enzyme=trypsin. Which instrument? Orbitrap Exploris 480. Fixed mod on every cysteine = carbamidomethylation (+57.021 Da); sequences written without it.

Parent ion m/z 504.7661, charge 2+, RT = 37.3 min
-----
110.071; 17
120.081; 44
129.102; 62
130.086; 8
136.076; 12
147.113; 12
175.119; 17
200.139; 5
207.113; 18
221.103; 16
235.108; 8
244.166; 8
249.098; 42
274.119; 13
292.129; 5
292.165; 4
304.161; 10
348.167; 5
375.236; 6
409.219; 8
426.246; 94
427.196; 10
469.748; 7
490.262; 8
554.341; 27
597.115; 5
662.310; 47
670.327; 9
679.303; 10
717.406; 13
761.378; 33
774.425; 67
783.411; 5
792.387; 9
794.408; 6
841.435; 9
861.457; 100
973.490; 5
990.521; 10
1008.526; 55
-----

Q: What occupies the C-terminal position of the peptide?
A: Arginine, written R.

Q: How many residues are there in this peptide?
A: The peptide is 9 residues long.

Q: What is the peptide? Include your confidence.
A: FSGYKPGPR
Estimated confidence: firm

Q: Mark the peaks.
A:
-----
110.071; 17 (?)
120.081; 44 (imm. F)
129.102; 62 (?)
130.086; 8 (?)
136.076; 12 (imm. Y)
147.113; 12 (?)
175.119; 17 (y1+)
200.139; 5 (?)
207.113; 18 (a2+)
221.103; 16 (?)
235.108; 8 (b2+)
244.166; 8 (?)
249.098; 42 (?)
274.119; 13 (b3-H2O+)
292.129; 5 (b3+)
292.165; 4 (int(YK))
304.161; 10 (?)
348.167; 5 (?)
375.236; 6 (?)
409.219; 8 (y4-NH3+)
426.246; 94 (y4+)
427.196; 10 (?)
469.748; 7 (?)
490.262; 8 (?)
554.341; 27 (y5+)
597.115; 5 (?)
662.310; 47 (?)
670.327; 9 (?)
679.303; 10 (?)
717.406; 13 (y6+)
761.378; 33 (?)
774.425; 67 (y7+)
783.411; 5 (?)
792.387; 9 (?)
794.408; 6 (?)
841.435; 9 (?)
861.457; 100 (y8+)
973.490; 5 (?)
990.521; 10 (?)
1008.526; 55 (prec+)
-----

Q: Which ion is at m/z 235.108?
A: At m/z 235.108: b2+, corresponding to the first 2 residues (FS), charge 1+.